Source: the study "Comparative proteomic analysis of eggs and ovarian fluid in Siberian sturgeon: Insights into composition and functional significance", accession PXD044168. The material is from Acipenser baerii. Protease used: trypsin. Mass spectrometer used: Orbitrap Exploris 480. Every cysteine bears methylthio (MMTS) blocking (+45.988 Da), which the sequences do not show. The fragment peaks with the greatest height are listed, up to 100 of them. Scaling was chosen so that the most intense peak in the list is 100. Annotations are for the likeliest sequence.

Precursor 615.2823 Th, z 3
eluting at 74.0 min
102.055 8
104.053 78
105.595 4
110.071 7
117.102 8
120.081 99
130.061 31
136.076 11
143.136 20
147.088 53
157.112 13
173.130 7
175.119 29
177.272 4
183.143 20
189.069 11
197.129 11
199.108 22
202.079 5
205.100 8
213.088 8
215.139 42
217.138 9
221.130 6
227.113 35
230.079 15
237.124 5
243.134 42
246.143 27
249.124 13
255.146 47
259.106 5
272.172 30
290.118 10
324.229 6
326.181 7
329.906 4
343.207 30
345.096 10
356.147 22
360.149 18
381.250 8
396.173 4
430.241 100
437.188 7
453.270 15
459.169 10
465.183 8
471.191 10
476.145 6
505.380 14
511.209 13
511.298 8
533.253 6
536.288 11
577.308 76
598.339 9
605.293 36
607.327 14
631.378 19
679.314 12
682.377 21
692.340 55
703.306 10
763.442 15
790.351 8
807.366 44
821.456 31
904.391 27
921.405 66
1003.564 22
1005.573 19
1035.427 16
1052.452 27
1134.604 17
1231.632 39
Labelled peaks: y1 (175.119); y2 (272.172); y3 (343.207); y4 (430.241); y5 (577.308); y6 (692.340); y7 (807.366); y8 (921.405); y9 (1052.452); b2 (243.134); b6 (679.314); y2-NH3 (255.146); y3-NH3 (326.181); y8-NH3 (904.391); y9-NH3 (1035.427); a2 (215.139); int. MG (189.069); int. FT-CO (221.130); int. ND (230.079); int. FT (249.124); int. TMG (290.118); int. FTMG (437.188); int. MNDD (476.145); immonium E (102.055); immonium M (104.053); immonium F (120.081)
Sequences that fit:
1. LEFTMGIMNDDFSAPR	99%
Chemical formula: C80H122N20O26S2; Calculated monoisotopic mass: 1842.8281 Da; Error: -1.6 ppm; Intensity explained: 55%; Backbone bonds with an ion: 11 of 15